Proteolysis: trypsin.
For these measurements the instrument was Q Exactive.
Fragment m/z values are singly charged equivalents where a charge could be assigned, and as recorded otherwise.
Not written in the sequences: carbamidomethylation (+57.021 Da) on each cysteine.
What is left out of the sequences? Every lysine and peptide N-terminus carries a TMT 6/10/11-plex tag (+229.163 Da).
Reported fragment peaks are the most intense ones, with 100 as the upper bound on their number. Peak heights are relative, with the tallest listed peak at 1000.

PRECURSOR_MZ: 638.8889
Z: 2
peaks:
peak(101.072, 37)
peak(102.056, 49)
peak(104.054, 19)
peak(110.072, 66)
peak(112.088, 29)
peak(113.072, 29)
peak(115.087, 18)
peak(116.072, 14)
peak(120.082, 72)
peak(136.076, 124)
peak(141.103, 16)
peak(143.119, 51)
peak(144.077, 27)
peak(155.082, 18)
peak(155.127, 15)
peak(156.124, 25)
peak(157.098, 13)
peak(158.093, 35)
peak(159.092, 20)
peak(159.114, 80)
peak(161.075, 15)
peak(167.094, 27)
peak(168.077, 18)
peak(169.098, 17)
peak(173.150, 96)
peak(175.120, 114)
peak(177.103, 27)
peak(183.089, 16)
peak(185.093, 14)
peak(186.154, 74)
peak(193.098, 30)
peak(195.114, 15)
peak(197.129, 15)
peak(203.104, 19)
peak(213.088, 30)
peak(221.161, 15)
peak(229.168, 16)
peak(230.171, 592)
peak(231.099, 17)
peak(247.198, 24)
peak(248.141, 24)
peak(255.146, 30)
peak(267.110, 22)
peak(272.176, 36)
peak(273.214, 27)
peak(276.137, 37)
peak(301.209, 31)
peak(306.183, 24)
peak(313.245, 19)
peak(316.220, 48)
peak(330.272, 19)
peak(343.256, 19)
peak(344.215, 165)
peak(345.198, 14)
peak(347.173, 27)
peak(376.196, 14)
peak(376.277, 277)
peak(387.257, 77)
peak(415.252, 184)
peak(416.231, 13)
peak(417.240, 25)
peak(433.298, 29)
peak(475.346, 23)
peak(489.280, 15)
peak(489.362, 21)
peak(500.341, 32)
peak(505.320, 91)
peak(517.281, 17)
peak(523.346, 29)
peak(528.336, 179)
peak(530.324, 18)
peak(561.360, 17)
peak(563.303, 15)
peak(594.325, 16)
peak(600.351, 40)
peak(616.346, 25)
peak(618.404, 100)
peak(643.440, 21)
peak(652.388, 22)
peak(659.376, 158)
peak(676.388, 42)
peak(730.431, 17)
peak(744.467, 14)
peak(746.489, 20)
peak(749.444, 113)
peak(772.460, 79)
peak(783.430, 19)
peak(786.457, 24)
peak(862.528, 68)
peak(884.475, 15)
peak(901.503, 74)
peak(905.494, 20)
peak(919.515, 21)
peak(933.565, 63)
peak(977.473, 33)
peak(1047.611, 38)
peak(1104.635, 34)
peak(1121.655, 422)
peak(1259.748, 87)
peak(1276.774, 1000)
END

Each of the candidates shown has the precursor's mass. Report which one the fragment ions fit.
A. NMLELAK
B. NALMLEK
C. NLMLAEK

B, sequence NALMLEK. Looking at matched b and y ions, we get 4 for A, 12 for B and 6 for C.

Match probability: 99%
Peaks accounted for: {"precursor": 1276.774, "cleaved tag": 230.171, "y1": 376.277, "b2": 415.252, "b3": 528.336, "b1": 344.215, "b4": 659.376, "y4": 749.444, "y3": 618.404, "y2": 505.320, "b5": 772.460, "a2": 387.257, "b6": 901.503, "y5": 862.528, "y6": 933.565, "imm. E": 102.056, "a1": 316.220, "a3": 500.341, "imm. M": 104.054, "b6-NH3": 884.475, "a5": 744.467}